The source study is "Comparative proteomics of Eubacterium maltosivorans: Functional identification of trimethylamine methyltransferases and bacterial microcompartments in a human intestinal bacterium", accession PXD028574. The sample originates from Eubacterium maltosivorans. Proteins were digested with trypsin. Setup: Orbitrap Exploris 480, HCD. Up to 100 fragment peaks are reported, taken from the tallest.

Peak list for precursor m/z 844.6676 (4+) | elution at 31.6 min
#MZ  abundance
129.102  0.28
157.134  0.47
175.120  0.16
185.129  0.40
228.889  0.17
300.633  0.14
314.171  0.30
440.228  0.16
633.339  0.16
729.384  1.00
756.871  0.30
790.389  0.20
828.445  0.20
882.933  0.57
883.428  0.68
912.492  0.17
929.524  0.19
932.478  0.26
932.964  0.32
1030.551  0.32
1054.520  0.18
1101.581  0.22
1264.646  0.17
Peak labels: 175.120 (y1), 729.384 (y6), 828.445 (y7), 1030.551 (y9), 1101.581 (y10), 1264.646 (y11), 790.389 (y13++), 882.933 (y15++), 932.478 (y16++), 185.129 (b2), 314.171 (b3), 912.492 (b8), 756.871 (b13++), 157.134 (a2), 883.428 (y15++ isotope)
Candidates, best first:
1. ALEMKPLETQENQVANWEYATTVPVKDDR, 90%
Monoisotopic mass: 3374.6453 Da; Bonds covered: 12 of 28; Order not shown by the fragments: A1-L2, M4-E8, T9-Q13, A15-N16, W17-E18, P24-D28